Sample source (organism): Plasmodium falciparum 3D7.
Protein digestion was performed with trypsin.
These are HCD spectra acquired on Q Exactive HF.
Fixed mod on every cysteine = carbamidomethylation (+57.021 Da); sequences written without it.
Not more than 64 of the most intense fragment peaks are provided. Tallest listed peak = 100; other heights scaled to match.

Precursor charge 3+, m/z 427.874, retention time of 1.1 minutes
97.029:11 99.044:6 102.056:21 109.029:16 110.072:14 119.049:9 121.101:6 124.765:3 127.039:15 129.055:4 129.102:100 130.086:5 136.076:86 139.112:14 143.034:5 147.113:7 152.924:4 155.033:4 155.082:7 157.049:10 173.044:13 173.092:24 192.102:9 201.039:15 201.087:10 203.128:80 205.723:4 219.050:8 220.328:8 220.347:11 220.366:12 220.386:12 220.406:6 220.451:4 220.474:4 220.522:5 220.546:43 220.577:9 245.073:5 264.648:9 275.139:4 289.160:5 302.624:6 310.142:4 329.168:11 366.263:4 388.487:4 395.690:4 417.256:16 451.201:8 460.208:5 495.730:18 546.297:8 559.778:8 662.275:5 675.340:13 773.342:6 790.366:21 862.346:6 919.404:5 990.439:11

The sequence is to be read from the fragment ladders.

Charge 3+ and m/z 427.874 put the neutral mass of the precursor at 1280.600 Da.

y series | from C-terminus | start H2O + H+ (19.018):
y1 147.113: +128.095 = K
y3 417.256: +270.143 = a gap (could be N + R, in either order)
y4 546.297: +129.041 = E
y5 675.340: +129.043 = E
y6 790.366: +115.026 = D
y7 919.404: +129.038 = E
y8 990.439: +71.035 = A
Last y -> MH+ (whole peptide): 291.17 = a gap (could be K + Y, in either order)

Reading, N- to C-terminus: {291.17}AEDEE{270.143}K (unresolved stretches are given as masses).

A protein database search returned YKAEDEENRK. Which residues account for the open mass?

The gap of 291.17 is YK, calculated 291.158.
The gap of 270.143 is NR, calculated 270.144.
Calculated mass 1280.600 Da; observed 1280.600 Da.

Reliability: confident, 99%
Peak annotations: {"y1": 147.113, "y3": 417.256, "y4": 546.297, "y5": 675.340, "y6": 790.366, "y6 2+": 395.690, "y7": 919.404, "y7 2+": 460.208, "y8": 990.439, "y8 2+": 495.730, "y9 2+": 559.778, "y1-H2O": 129.102, "y1-NH3": 130.086, "y4-H2O 2+": 264.648, "y5-H2O 2+": 329.168, "y6-NH3": 773.342, "y7-H2O 2+": 451.201, "b2-NH3": 275.139, "E immonium": 102.056, "Y immonium": 136.076}